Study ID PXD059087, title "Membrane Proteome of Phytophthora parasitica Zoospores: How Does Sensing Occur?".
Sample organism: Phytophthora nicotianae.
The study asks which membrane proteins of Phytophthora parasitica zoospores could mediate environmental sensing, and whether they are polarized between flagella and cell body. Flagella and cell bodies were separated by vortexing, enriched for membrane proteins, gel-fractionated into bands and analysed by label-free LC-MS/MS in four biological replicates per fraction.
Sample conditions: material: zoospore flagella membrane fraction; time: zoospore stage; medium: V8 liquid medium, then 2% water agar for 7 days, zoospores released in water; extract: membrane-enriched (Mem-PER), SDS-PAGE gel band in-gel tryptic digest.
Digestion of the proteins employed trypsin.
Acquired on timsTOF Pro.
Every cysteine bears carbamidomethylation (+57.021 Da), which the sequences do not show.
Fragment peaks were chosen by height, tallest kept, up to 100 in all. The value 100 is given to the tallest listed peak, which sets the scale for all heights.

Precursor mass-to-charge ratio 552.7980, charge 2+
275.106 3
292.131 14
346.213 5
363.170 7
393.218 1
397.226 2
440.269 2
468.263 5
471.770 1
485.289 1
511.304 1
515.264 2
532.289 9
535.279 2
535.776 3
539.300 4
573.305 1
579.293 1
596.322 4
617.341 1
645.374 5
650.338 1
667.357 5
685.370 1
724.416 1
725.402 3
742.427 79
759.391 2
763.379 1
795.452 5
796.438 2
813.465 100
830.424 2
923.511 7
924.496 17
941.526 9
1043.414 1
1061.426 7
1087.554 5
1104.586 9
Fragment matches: y3 +AQK at 346.213, y4 +W at 532.289, y5 +L at 645.374, y6 +P at 742.427, y7 +A at 813.465, y8 +Q at 941.526, b2 +YQ at 292.131, b3 +A at 363.170, b5 +PL at 573.305, b6 +W at 759.391, b7 +A at 830.424, y4-NH3 at 515.264, y6-NH3 at 725.402, y7-NH3 at 796.438, y8-NH3 at 924.496, b2-NH3 at 275.106, precursor at 1104.586, int(PLW) at 397.226, int(APLW) at 468.263, int(PLWAQ) at 596.322
Assignment: YQAPLWAQK (confident, 99%)
Matched intensity: 84% | Neutral mass: 1103.581 Da | Order taken from the database: Q8-K9